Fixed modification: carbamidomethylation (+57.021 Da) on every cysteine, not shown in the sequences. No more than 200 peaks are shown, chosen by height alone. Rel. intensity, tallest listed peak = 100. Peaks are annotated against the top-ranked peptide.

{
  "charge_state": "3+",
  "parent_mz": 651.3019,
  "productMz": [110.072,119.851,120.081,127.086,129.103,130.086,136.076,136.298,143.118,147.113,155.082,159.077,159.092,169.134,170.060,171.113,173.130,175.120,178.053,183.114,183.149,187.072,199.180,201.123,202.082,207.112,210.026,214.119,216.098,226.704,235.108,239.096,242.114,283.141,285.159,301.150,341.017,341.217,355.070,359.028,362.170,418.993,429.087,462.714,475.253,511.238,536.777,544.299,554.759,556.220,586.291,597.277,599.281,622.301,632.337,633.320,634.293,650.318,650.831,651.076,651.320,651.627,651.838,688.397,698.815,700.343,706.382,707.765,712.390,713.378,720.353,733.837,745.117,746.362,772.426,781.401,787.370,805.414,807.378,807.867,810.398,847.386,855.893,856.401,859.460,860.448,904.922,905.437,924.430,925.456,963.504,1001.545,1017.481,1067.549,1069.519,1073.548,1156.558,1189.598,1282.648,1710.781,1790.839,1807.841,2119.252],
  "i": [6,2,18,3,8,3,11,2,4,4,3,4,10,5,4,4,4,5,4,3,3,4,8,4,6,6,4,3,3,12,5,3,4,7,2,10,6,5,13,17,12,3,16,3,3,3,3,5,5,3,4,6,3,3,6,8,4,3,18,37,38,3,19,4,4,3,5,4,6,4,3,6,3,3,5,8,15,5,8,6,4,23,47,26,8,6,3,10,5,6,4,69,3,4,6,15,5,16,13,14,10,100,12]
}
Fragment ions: 175.120 = y1 +R | 700.343 = y6 | 787.370 = y7 +S | 924.430 = y8 +H | 462.714 = y8^2+ | 733.837 = y13^2+ | 807.378 = y14^2+ +F | 1710.781 = y15 +P | 855.893 = y15^2+ | 1807.841 = y16 +P | 242.114 = b3 +SGP | 847.386 = y15-NH3^2+ | 1790.839 = y16-NH3 | 214.119 = a3 | 110.072 = Imm-H | 120.081 = Imm-F | 136.076 = Imm-Y | 856.401 = y15^2+ isotope
Shortlist: {"SGPPFANVEEHSFSYGAR": "90%"}
PTMs: none
Theoretical neutral mass: 1950.8860 Da
Mass error: -1.1 ppm
Matched intensity: 33%
Protein: RNA-binding protein 6 (RBM6, P78332)
Taxon: Homo sapiens
Measured neutral mass: 1950.884 Da
Peptide ends: one end was not made by the enzyme

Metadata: Source species: Homo sapiens. The sample: material: cell lysate immunoprecipitate; genotype: USP20-Flag overexpression; treatment: anti-Flag (USP20-Flag) pull-down. Protein cleavage by trypsin. Spectrometer: Orbitrap Exploris 480. The software merged each recognised isotope cluster into one peak at charge 1.